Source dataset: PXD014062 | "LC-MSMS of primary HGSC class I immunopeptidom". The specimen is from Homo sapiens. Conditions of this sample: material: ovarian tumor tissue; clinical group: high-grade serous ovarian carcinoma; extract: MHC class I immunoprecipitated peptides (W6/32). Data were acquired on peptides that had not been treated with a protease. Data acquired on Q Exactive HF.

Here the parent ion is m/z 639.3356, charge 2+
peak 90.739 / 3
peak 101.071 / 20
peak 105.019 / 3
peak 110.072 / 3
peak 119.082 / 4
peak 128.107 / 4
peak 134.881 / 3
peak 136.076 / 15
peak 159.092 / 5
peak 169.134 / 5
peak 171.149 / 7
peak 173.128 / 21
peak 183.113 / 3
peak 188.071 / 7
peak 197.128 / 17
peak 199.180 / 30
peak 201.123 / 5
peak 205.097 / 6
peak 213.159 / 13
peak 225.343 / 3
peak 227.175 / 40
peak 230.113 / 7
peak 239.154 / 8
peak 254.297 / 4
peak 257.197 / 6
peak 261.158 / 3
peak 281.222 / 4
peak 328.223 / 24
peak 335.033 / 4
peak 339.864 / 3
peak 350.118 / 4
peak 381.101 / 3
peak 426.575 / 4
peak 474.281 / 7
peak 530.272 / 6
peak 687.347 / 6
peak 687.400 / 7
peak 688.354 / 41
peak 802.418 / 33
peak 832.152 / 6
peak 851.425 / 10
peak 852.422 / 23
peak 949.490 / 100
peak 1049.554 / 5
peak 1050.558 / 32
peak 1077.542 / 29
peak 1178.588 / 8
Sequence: VTQFDNVRLW
Probability correct: 99%
Mods: none | Formula: C59H88N16O16 | Monoisotopic mass: 1276.6564 Da | Error: +0.2 ppm | Bond coverage: 7 of 9 | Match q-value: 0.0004 | Protein's organism: Homo sapiens | Precursor neutral mass: 1276.657 Da
Peak identities: 205.097 [y1 +W], 474.281 [y3 +RL], 687.400 [y5 +NV], 802.418 [y6 +D], 949.490 [y7 +F], 1077.542 [y8 +Q], 1178.588 [y9 +T], 201.123 [b2 +VT], 530.272 [y8-H2O++], 183.113 [b2-H2O], 173.128 [a2], 101.071 [immonium Q], 159.092 [immonium W]